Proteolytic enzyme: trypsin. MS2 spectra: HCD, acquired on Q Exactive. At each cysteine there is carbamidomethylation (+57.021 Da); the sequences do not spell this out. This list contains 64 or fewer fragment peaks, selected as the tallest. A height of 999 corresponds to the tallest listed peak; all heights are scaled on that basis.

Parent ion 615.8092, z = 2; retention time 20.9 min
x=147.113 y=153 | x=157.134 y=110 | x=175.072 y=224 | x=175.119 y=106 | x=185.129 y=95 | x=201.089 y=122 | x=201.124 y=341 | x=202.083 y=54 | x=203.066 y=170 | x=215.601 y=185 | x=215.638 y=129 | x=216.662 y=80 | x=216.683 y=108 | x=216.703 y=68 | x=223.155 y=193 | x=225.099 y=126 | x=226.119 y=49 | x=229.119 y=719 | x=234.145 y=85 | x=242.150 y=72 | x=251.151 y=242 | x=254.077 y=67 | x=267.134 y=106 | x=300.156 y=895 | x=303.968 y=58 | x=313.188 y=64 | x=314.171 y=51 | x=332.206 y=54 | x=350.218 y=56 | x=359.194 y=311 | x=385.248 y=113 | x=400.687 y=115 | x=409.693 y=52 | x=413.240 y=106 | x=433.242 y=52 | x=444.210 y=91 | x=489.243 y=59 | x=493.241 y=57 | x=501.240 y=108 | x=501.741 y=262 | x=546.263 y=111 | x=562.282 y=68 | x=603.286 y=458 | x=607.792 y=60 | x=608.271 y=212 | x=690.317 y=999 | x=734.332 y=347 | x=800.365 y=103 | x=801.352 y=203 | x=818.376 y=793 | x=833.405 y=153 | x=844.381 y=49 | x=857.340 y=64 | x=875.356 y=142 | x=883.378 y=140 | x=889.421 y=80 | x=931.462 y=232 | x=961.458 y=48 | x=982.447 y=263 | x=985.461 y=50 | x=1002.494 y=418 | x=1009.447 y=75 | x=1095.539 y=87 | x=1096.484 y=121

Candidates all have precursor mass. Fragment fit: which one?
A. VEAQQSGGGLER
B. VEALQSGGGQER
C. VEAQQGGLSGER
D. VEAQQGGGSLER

Best fit: B

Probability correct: 99%
Interpreted peaks: 157.134 int(AL-CO), 175.119 y1, 185.129 int(AL), 201.089 int(EA), 201.124 a2, 202.083 int(SGG), 229.119 b2, 242.150 int(LQ), 300.156 b3, 313.188 int(ALQ), 314.171 int(EAL), 385.248 a4, 400.687 y8-H2O++, 409.693 y8++, 413.240 b4, 489.243 y4, 493.241 y10-NH3++, 546.263 y5, 603.286 y6, 690.317 y7, 800.365 y8-H2O, 801.352 y8-NH3, 818.376 y8, 931.462 y9, 1002.494 y10
Probable second peptide in the scan: HLVYESDQNK [z=2] - 147.113 y1, 251.151 b2, 350.218 b3, 844.381 b7, 883.378 y7, 982.447 y8, 1095.539 y9